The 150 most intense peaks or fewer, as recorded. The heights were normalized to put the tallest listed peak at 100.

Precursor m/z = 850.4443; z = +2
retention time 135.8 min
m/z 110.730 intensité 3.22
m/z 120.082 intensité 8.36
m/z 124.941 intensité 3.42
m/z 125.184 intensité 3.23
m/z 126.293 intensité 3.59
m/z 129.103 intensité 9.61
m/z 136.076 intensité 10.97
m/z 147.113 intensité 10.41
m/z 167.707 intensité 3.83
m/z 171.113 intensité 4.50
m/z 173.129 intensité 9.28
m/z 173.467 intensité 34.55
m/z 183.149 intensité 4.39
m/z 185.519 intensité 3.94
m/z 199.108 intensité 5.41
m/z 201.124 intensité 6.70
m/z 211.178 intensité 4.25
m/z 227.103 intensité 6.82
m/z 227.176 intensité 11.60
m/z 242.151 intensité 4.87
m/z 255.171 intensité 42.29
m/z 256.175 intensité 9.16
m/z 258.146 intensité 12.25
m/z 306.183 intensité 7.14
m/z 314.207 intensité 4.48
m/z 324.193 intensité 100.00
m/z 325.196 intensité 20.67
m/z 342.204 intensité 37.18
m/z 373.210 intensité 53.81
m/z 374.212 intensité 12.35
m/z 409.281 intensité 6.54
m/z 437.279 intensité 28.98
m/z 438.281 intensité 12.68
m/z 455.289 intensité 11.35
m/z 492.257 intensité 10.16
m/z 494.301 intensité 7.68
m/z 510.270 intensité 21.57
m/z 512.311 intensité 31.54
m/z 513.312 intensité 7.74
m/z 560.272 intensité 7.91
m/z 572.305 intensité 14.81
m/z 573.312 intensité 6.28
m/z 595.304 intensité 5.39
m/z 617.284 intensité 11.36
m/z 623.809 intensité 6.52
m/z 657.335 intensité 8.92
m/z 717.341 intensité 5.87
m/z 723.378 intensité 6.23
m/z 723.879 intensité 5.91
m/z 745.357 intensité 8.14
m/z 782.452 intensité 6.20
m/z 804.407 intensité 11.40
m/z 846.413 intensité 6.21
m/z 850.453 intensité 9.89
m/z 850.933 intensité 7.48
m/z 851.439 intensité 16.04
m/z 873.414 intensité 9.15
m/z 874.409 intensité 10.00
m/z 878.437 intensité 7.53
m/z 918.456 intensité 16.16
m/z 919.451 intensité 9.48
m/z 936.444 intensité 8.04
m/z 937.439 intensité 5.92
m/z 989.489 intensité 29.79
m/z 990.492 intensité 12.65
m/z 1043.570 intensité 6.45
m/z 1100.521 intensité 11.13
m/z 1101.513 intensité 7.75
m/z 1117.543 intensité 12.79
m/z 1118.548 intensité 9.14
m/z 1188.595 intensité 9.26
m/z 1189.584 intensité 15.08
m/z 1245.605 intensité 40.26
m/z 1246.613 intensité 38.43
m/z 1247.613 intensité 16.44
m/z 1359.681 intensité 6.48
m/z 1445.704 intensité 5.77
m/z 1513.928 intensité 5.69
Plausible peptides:
* (fo)-LLSLGAQANFFHPEK [85%]
* none of these [15%]
Mods: formylation on the N-terminus; Explained intensity: 74%; Backbone bonds with an ion: 12 of 14; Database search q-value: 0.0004; Precursor neutral mass: 1698.874 Da; Stretches of unproven order: L1-L2, P13-E14
Marked peaks: 120.082 -> imm(F), 129.103 -> y1-H2O, 147.113 -> y1, 171.113 -> internal LG, 173.129 -> internal LS-CO, 199.108 -> internal PE-CO, 201.124 -> internal LS, 227.103 -> internal PE, 227.176 -> a2, 242.151 -> internal LGA, 255.171 -> b2, 256.175 -> b2 M+1, 258.146 -> y2-H2O, 314.207 -> a3, 324.193 -> b3-H2O, 325.196 -> b3-H2O M+1, 342.204 -> b3, 373.210 -> y3, 374.212 -> y3 M+1, 437.279 -> b4-H2O, 438.281 -> b4-H2O M+1, 455.289 -> b4, 492.257 -> y4-H2O, 494.301 -> b5-H2O, 510.270 -> y4, 512.311 -> b5, 513.312 -> b5 M+1, 657.335 -> y5, 723.378 -> y13²⁺, 723.879 -> y13²⁺ M+1, 782.452 -> b8, 804.407 -> y6, 850.453 -> parent²⁺, 918.456 -> y7, 989.489 -> y8, 990.492 -> y8 M+1, 1043.570 -> b10, 1100.521 -> y9-NH3, 1117.543 -> y9, 1118.548 -> y9 M+1, 1188.595 -> y10, 1245.605 -> y11, 1246.613 -> y11 M+1, 1247.613 -> y11 M+2, 1445.704 -> y13

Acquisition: Source organism: Homo sapiens. The sample: material: immortalized podocytes, streptavidin pulldown; treatment: BioID bait Rac1; genotype: nucleotide-free mutant. The proteins underwent trypsin digestion. Run on Orbitrap Fusion.